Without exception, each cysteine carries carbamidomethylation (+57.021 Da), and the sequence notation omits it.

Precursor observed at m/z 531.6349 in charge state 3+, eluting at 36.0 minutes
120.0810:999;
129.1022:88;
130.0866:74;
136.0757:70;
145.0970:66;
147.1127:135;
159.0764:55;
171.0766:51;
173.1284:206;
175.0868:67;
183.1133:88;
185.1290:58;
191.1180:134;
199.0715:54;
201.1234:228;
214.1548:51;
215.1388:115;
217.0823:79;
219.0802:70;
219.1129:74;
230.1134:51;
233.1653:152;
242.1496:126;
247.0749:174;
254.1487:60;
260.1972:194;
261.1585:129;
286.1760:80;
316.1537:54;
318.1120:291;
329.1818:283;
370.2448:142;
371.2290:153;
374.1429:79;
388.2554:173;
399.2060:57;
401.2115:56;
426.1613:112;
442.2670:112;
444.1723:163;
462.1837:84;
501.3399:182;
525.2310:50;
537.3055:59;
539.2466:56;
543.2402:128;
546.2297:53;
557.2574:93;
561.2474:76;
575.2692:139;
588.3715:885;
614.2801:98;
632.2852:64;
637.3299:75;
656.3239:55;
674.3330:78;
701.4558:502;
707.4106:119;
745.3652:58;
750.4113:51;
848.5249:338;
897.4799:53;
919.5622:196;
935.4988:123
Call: ISASSEVAFLSIQIK
Match probability: 0.99
Modifications: none | Molecular formula: C72H121N17O23 | Explained intensity: 70% | Cleavages seen: 10 of 14 | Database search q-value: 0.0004 | Organism: Homo sapiens | Measured neutral mass: 1591.883 Da
Fragment assignments:
| m/z | ion |
|---|---|
| 120.0810 | Imm-F |
| 588.3715 | y5+ |
| 701.4558 | y6+ |
| 848.5249 | y7+ |
| 329.1818 | internal-SIQ |
| 201.1234 | b2+ |
| 173.1284 | a2+ |
| 919.5622 | y8+ |
| 260.1972 | y2+ |
| 501.3399 | y4+ |
| 388.2554 | y3+ |
| 371.2290 | y3-NH3+ |
| 233.1653 | internal-FL-CO |
| 370.2448 | y3-H2O+ |
| 575.2692 | b6+ |
| 147.1127 | y1+ |
| 191.1180 | internal-AF-CO |
| 261.1585 | internal-FL |
| 242.1496 | internal-IQ |
| 442.2670 | internal-LSIQ |
| 557.2574 | b6-H2O+ |
| 183.1133 | b2-H2O+ |
| 129.1022 | y1-H2O+ |
| 286.1760 | y5-NH3++ |
| 217.0823 | internal-SE |
| 674.3330 | b7+ |
| 219.1129 | internal-AF |
| 130.0866 | y1-NH3+ |
| 254.1487 | b3-H2O+ |
| 159.0764 | internal-SA |
| 656.3239 | b7-H2O+ |
| 199.0715 | internal-SE-H2O |
| 214.1548 | internal-IQ-CO |

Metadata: The origin of the sample is Homo sapiens. The sample: material: serum; clinical group: HLA-conferred type 1 diabetes risk; time: time of delivery. The protein sample was treated with trypsin for digestion. Acquisition details: instrument Q Exactive HF, fragmentation HCD.